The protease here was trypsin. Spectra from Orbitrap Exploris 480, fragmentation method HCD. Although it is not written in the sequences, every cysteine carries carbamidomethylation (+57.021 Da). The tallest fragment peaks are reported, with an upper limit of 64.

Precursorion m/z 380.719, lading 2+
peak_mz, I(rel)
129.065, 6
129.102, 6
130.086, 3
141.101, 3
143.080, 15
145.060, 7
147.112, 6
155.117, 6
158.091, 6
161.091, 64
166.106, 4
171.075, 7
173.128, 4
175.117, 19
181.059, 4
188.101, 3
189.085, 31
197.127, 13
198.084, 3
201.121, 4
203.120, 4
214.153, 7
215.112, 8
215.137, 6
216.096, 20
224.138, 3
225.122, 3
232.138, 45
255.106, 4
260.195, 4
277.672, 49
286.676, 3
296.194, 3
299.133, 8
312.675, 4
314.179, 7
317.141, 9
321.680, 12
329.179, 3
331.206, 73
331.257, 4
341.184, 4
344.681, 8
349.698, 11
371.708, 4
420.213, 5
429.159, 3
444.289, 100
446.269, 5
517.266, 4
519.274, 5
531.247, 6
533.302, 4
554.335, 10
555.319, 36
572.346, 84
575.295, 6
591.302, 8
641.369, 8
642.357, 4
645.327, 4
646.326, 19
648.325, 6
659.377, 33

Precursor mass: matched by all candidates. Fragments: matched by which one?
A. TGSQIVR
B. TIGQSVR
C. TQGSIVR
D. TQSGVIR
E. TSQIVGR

TSQIVGR (E). Matched b and y ions per candidate: 2 for A, 3 for B, 2 for C, 4 for D and 9 for E.

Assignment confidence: 0.99
Ion assignments:
- 444.289: y4
- 572.346: y5
- 331.206: y3
- 161.091: a2
- 232.138: y2
- 555.319: y5-NH3
- 659.377: y6
- 189.085: b2
- 216.096: int SQ
- 175.117: y1
- 321.680: y6-NH3^2
- 317.141: b3
- 299.133: b3-H2O
- 641.369: y6-H2O
- 215.112: y2-NH3
- 171.075: b2-H2O
- 314.179: y3-NH3
- 158.091: y1-NH3
- 642.357: y6-NH3
- 371.708: precursor-H2O^2
- 286.676: y5^2
- 188.101: int SQ-CO
- 329.179: int SQI
- 198.084: int SQ-H2O